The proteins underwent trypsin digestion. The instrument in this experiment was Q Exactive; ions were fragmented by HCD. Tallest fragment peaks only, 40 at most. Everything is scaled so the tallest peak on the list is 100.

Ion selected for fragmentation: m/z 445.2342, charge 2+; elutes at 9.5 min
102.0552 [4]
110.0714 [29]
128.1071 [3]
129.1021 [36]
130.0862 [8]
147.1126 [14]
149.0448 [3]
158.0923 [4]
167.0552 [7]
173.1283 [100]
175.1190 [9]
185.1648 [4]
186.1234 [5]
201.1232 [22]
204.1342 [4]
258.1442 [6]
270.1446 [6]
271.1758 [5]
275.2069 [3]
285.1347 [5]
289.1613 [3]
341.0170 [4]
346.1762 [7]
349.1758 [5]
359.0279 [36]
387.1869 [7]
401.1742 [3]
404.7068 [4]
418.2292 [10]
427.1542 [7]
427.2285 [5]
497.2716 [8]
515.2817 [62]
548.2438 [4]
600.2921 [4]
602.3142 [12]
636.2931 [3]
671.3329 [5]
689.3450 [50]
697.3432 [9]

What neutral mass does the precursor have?
It is 888.454 Da, since (m/z − 1.00728) × 2 gives that value.

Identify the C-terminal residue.
That is lysine (K).

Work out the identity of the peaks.
147.1126 = y1 +K; 418.2292 = y4 +PSS; 515.2817 = y5 +P; 258.1442 = y5++; 602.3142 = y6 +S; 689.3450 = y7 +S; 201.1232 = b2 +SL; 129.1021 = y1-H2O; 130.0862 = y1-NH3; 497.2716 = y5-H2O; 671.3329 = y7-H2O; 270.1446 = b3-H2O; 173.1283 = a2

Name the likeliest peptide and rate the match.
1) SLSSPPSSK | 99%

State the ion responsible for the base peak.
The signal at m/z 173.1283 corresponds to a2, namely the first 2 residues (SL), charge 1+, minus CO.